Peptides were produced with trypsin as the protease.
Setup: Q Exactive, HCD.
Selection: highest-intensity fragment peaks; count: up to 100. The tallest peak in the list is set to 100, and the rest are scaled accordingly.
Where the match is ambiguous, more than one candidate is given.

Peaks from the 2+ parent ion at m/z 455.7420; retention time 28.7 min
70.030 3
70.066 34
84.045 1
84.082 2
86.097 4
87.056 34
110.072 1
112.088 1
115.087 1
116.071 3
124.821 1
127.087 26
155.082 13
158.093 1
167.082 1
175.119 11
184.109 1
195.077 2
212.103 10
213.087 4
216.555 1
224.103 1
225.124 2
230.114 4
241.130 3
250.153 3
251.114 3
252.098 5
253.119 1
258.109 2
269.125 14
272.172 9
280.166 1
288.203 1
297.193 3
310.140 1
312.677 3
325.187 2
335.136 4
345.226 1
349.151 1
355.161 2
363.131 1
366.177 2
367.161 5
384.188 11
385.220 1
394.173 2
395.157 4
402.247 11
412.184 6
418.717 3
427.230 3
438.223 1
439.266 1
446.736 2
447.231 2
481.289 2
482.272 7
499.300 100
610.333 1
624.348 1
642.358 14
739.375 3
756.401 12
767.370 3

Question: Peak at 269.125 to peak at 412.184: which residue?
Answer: Gap: 143.059 | Match: glutamate (E) with methylation | Residue mass: 143.058

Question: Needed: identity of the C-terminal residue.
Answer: R = arginine.

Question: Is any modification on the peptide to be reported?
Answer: Yes. Present: methylation on E4.

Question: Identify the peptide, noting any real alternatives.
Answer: {"GPNE(+14.02)PGGIR": 0.90}

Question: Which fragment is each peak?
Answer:
175.119 y1
288.203 y2
345.226 y3
402.247 y4
499.300 y5
250.153 y5(2+)
642.358 y6
756.401 y7
427.230 y8(2+)
155.082 b2
269.125 b3
412.184 b4
158.093 y1-17
385.220 y4-17
482.272 y5-17
624.348 y6-18
312.677 y6-18(2+)
739.375 y7-17
418.717 y8-17(2+)
251.114 b3-18
252.098 b3-17
394.173 b4-18
395.157 b4-17
127.087 a2
241.130 a3
384.188 a4
446.736 p-18(2+)
447.231 p-17(2+)
184.109 internal-PN-28
212.103 internal-PN
230.114 internal-NE(+14.02)-28
258.109 internal-NE(+14.02)
325.187 internal-PGGI
355.161 internal-PNE(+14.02)
70.066 Imm-P
86.097 Imm-L/I
87.056 Imm-N
112.088 Imm-R-17

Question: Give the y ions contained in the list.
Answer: y1, y2, y3, y4, y5, y6, y7 and y8.

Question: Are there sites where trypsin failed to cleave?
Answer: There are none.